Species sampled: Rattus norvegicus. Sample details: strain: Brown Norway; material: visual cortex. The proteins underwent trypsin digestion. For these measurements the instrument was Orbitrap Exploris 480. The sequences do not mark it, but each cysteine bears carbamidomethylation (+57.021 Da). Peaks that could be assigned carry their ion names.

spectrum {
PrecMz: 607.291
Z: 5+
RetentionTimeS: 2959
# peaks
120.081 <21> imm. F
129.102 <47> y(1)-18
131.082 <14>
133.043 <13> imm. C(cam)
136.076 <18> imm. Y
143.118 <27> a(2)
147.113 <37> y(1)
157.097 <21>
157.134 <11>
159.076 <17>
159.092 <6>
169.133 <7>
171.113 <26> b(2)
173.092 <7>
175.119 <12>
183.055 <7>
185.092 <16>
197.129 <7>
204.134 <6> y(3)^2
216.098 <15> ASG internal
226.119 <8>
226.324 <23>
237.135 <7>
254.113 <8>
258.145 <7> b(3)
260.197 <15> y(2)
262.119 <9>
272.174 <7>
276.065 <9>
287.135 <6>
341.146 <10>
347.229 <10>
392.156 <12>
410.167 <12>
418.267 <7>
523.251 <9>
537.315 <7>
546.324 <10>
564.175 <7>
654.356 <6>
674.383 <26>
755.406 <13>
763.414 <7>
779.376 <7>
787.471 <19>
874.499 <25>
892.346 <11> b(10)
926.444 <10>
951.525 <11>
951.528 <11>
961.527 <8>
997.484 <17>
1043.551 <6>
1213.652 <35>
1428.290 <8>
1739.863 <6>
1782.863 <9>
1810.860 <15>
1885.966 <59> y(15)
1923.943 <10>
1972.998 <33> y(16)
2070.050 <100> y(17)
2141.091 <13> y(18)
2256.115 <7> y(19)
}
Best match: VASASGGSCDAPSPFNHRPGRPYCPFIK
Probability correct: 0.90
Formula: C132H198N40O39S2
Cleavages seen: 10 of 27
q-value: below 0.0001
Precursor neutral mass: 3031.419 Da